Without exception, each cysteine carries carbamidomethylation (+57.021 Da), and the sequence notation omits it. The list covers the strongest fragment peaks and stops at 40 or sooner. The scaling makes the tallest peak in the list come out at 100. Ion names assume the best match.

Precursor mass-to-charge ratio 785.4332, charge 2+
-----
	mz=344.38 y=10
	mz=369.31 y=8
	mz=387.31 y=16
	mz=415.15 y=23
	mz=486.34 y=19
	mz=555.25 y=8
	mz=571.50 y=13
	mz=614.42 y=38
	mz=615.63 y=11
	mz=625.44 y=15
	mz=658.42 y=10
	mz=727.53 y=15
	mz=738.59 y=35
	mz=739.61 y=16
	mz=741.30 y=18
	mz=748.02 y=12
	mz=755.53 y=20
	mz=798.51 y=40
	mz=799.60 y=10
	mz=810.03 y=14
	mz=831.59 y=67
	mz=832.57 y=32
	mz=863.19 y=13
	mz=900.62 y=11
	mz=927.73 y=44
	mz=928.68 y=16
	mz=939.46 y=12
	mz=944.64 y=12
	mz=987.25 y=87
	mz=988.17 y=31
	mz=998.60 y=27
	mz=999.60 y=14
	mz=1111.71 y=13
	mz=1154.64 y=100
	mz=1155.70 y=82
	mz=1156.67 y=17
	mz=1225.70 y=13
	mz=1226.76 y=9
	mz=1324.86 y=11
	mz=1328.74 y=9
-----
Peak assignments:
mz,ion
387.31,y3
486.34,y4
614.42,y5
727.53,y6
798.51,y7
927.73,y8
998.60,y9
1111.71,y10
369.31,y3-H2O
555.25,b5-NH3
625.44,b6-H2O
939.46,b9-NH3
799.60,y7 M+1
928.68,y8 M+1
999.60,y9 M+1
Match: QNSELAEALQVLVR
Confidence: 0.99
Chemical formula: C67H116N20O23; Precursor error: -0.2 ppm; Share of listed intensity explained: 30%; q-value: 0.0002; Protein match: RIMS-binding protein 3 (Rimbp3, Q3V0F0); Residues: 359-372; Species: Mus musculus; Precursor neutral mass: 1568.852 Da

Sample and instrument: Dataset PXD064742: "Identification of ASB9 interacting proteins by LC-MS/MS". The sample analysed here came from Mus musculus. Conditions of this sample: material: testis lysate; treatment: immunoprecipitation with anti-ASB9 antibody; extract: ASB9 immunoprecipitate, in-gel digest. Proteins were digested with trypsin. Measured on LTQ Orbitrap Velos. The fragment scans are low resolution (about ±0.5 m/z).